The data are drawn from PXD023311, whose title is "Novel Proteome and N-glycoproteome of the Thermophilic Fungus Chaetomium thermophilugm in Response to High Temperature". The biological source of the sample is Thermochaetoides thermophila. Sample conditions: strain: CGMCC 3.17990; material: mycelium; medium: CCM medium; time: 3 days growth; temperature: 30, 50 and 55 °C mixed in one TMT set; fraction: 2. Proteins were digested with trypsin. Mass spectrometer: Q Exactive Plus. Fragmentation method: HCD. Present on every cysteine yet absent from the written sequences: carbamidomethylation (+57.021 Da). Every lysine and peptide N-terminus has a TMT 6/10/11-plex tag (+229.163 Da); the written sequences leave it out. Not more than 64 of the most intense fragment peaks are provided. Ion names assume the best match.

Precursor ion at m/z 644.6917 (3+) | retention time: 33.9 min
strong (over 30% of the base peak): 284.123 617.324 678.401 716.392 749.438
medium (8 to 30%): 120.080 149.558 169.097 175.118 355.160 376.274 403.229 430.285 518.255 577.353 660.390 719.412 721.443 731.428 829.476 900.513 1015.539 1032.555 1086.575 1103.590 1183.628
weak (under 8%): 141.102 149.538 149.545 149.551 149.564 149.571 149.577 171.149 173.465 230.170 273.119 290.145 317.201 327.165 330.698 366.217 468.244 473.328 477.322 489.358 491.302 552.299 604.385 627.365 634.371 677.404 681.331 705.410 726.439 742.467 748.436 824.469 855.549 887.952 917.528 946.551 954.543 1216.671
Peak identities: y1 at 175.118, y2 at 290.145, y3 at 403.229, y4 at 518.255, y5 at 617.324, y6 at 716.392, y7 at 829.476, y8 at 900.513, y9 at 1015.539, y10 at 1086.575, y11 at 1183.628, b1 at 317.201, b2 at 430.285, b3 at 577.353, b4 at 678.401, b5 at 749.438, b7 at 917.528, b8 at 1032.555, b9 at 1103.590, b10 at 1216.671, y2-NH3 at 273.119, b4-H2O at 660.390, b5-H2O at 731.428, a5 at 721.443, internal-AP-CO at 141.102, internal-AP at 169.097, internal-PAD at 284.123, internal-APAD at 355.160, internal-PADAL at 468.244, imm F at 120.080, cleaved tag at 230.170
What it could be: {"SLFTAPADALVVDLDR": "99%"}
Mods: only the fixed ones; Formula: C84[13C]4H143N20[15N]O27; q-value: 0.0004; Organism: Chaetomium thermophilum; Measured neutral mass: 1931.053 Da; Residues whose order the peaks leave open: none